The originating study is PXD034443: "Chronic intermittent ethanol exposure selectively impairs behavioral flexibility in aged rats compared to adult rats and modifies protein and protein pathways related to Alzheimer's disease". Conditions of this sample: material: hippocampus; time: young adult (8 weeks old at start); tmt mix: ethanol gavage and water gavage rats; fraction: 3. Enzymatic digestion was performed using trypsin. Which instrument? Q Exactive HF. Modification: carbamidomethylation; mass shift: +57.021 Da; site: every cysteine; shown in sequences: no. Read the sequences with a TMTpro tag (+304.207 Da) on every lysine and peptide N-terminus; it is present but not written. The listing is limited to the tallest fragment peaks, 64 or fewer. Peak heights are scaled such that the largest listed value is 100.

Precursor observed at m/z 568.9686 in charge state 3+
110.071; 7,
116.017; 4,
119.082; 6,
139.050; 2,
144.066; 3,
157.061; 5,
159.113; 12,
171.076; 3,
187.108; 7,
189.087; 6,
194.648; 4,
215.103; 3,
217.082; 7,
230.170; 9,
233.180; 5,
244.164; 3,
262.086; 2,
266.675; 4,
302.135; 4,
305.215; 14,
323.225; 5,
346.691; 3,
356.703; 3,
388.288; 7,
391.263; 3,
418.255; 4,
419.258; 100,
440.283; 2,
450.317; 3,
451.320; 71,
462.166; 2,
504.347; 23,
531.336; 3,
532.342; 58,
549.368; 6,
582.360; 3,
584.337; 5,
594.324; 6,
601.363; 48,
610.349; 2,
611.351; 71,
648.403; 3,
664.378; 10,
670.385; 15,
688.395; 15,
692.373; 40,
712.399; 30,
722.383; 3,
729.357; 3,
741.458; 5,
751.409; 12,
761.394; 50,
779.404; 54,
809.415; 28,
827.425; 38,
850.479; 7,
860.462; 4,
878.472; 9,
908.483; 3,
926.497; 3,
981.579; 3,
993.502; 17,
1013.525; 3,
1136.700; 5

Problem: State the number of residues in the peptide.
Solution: Length: 9 residues.

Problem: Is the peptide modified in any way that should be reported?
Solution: No.

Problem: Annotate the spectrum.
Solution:
| m/z | ion |
|---|---|
| 419.258 | b1 |
| 451.320 | y1 |
| 611.351 | y2 |
| 532.342 | b2 |
| 779.404 | b4 |
| 761.394 | b4-H2O |
| 692.373 | b3 |
| 827.425 | y4 |
| 712.399 | y3 |
| 809.415 | y4-H2O |
| 504.347 | a2 |
| 993.502 | b6 |
| 305.215 | whole tag |
| 751.409 | a4 |
| 159.113 | internal-SV-CO |
| 664.378 | a3 |
| 878.472 | b5 |
| 217.082 | internal-DT |
| 850.479 | a5 |
| 187.108 | internal-SV |
| 189.087 | internal-DT-CO |
| 594.324 | y2-NH3 |
| 302.135 | internal-SVD |
| 860.462 | b5-H2O |
| 215.103 | internal-VD |
| 1013.525 | y6 |
| 908.483 | y5-H2O |
| 926.497 | y5 |
| 391.263 | a1 |
| 356.703 | y3^2 |
| 462.166 | internal-CSVD |
| 262.086 | internal-TC |

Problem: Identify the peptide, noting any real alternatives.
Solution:
1. NICSVDTCK | 0.99

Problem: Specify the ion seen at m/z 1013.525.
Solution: Identity of m/z 1013.525: y6 - the last 6 residues (SVDTCK), charge 1+.

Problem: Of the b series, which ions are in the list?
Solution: b1, b2, b3, b4, b5 and b6.